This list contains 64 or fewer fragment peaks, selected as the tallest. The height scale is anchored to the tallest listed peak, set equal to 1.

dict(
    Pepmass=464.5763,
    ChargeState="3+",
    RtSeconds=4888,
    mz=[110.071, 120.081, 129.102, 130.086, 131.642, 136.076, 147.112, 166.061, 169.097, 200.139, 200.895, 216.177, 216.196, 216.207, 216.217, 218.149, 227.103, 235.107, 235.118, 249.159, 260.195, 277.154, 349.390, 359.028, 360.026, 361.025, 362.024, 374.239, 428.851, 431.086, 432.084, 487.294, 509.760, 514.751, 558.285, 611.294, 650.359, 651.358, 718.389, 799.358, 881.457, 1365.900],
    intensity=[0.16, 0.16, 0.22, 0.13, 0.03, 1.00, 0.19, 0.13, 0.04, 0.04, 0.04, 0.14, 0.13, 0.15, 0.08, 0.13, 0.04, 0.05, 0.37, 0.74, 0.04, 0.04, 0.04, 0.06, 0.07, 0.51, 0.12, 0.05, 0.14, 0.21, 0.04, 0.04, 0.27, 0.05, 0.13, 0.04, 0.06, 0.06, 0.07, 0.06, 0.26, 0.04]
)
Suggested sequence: YIPHYNVMGVAK (99%)
Molecular formula: C65H98N16O16S
Calculated monoisotopic mass: 1390.7067 Da
Share of listed intensity explained: 60%
Bonds covered: 7 of 11
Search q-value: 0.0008
Measured neutral mass: 1390.707 Da
Fragment ions: immonium Y at 136.076 | a2+ at 249.159 | int. PH at 235.118 | y9++ at 509.760 | y8+ at 881.457 | y1-H2O+ at 129.102 | y1+ at 147.112 | immonium H at 110.071 | y2+ at 218.149 | y1-NH3+ at 130.086 | y10++ at 558.285 | y7+ at 718.389 | y4+ at 374.239 | int. PHYNV at 611.294 | b2+ at 277.154 | y2-H2O+ at 200.139

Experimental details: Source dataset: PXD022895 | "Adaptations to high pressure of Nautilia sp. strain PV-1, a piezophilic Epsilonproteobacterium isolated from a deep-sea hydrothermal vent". The sample is from Nautilia sp. PV-1. Sample conditions: strain: PV-1; material: cells; genome: NZ_CP026530. Peptides were generated by digestion with trypsin. The peptides were measured on Q Exactive HF.